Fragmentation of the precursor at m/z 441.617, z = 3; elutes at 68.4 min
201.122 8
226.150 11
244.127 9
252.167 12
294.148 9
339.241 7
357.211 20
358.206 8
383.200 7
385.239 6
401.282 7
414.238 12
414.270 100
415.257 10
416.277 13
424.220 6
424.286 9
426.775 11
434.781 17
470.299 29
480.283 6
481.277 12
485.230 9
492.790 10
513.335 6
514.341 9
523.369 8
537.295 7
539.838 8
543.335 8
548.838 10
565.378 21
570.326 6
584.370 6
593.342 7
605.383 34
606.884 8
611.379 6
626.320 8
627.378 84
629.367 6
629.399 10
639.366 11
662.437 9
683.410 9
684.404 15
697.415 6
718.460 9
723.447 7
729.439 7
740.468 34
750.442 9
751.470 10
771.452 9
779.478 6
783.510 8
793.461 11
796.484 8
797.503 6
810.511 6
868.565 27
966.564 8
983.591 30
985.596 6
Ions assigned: y4 at 414.270, y5 +V at 513.335, y6 +N at 627.378, y7 +I at 740.468, y8 +K at 868.565, y8^2 at 434.781, y9 +D at 983.591, y10^2 +L at 548.838, y11^2 +L at 605.383, b7 at 810.511, y7-17 at 723.447, y9-17 at 966.564, y10-18^2 at 539.838, b5-18 at 565.378, int DK at 244.127, int LDK at 357.211, int LLDK at 470.299
Proposed peptides:
1) ILLDKINVPGIK: 0.99
PTMs: none | Formula: C62H111N15O16 | Theoretical neutral mass: 1321.8333 Da | Explained intensity: 53% | Protein match: NADH-quinone oxidoreductase subunit F (SAMN05444388_101709, A0A1M5H632) | Order not shown by the fragments: P9-K12

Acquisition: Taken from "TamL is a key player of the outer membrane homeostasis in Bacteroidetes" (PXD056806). Sample: Flavobacterium johnsoniae. Recorded for this sample: medium: CYE medium. Protease for the digest: trypsin. The mass spectrometer used for acquisition was timsTOF Pro.